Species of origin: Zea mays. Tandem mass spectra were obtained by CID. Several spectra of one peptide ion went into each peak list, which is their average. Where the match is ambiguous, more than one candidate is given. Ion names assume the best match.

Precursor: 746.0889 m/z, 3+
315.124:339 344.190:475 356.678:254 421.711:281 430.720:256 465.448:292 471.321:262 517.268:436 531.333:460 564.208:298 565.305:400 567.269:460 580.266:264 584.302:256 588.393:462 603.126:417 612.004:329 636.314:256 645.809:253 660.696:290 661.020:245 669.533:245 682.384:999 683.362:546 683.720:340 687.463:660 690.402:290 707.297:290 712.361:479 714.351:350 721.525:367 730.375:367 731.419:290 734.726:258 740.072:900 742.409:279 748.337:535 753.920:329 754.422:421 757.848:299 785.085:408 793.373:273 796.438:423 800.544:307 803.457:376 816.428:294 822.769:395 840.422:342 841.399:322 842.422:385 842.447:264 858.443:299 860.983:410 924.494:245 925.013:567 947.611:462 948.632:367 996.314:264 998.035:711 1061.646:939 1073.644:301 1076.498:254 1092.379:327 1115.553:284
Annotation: 517.268 = b4, 531.333 = y9++, 588.393 = y5, 687.463 = y6, 712.361 = b6-H2O, 730.375 = b6, 740.072 = prec-H2O+++, 753.920 = y13++, 754.422 = y13++ isotope, 800.544 = y7, 803.457 = y14++, 840.422 = b7-H2O, 841.399 = b7-NH3, 858.443 = b7, 924.494 = y16++, 947.611 = y8, 998.035 = y17++, 1061.646 = y9, 1076.498 = b9
Shortlist:
- QIFQNVQMSVNFLVSLLKK [99%]
Chemical formula: C103H170N26O27S | Monoisotopic mass: 2235.2449 Da